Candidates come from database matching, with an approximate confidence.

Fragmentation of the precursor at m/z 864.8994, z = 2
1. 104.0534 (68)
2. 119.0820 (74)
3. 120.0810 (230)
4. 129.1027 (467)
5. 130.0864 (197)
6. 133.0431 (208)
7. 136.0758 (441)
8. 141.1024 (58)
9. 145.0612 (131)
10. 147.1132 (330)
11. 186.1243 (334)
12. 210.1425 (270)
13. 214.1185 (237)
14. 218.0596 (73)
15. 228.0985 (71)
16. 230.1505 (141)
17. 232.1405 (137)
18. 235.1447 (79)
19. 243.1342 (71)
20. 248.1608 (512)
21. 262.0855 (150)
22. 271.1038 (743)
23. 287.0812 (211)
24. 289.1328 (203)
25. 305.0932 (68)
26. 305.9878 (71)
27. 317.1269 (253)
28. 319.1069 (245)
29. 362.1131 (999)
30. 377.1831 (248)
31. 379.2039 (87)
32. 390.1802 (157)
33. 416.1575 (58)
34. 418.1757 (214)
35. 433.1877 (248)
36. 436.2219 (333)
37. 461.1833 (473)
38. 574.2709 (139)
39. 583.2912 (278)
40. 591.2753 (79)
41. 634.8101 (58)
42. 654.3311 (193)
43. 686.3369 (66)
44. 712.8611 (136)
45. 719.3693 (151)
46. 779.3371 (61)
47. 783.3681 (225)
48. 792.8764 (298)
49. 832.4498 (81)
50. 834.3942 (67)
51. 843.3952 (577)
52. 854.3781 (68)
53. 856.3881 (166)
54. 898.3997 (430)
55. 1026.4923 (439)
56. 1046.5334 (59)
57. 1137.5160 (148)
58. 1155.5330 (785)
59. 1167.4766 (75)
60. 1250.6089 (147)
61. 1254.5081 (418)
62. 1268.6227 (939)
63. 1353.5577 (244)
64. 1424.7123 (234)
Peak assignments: y1 +K at 147.1132; y2 +T at 248.1608; y3 +M at 379.2039; y4 +G at 436.2219; y5 +F at 583.2912; y6 +A at 654.3311; y7 +E at 783.3681; y8 +D at 898.3997; y9 +K at 1026.4923; y10 +E at 1155.5330; y11 +I at 1268.6227; y11^2 at 634.8101; y13 +GV at 1424.7123; y13^2 at 712.8611; y14^2 +C[Carbamidomethyl] at 792.8764; b1 +[Carbamyl]-T at 145.0612; b2 +C[Carbamidomethyl] at 305.0932; b3 +G at 362.1131; b4 +V at 461.1833; b5 +I at 574.2709; y1-18 at 129.1027; y1-17 at 130.0864; y2-18 at 230.1505; y10-18 at 1137.5160; y11-18 at 1250.6089; b2-18 at 287.0812; a4 at 433.1877; parent-17^2 at 856.3881; int(C[Carbamidomethyl]G) at 218.0596; int(IE) at 243.1342; int(C[Carbamidomethyl]GV) at 317.1269; immonium M at 104.0534; immonium F at 120.0810; immonium C(cam) at 133.0431
Best hit: [Carbamyl]-TC[Carbamidomethyl]GVIEKDEAFGMTK
Probability correct: 90%
Modifications: carbamylation on the N-terminus and carbamidomethylation on C2; Molecular formula: C72H117N19O26S2; Theoretical neutral mass: 1727.7859 Da; Precursor mass error: -0.9 ppm; Share of listed intensity explained: 63%; Backbone bonds with an ion: 14 of 14; From protein: Aldehyde-alcohol dehydrogenase (adhE1, Q184F6); Position in protein: 90-104; Organism: Clostridioides difficile; Observed mass: 1727.784 Da

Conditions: The sample originates from Clostridioides difficile 630. Recorded for this sample: strain: 630; material: spores; extract: total spore proteins, urea 8 M. The proteins underwent trypsin digestion. The instrument in this experiment was Q Exactive HF; ions were fragmented by HCD.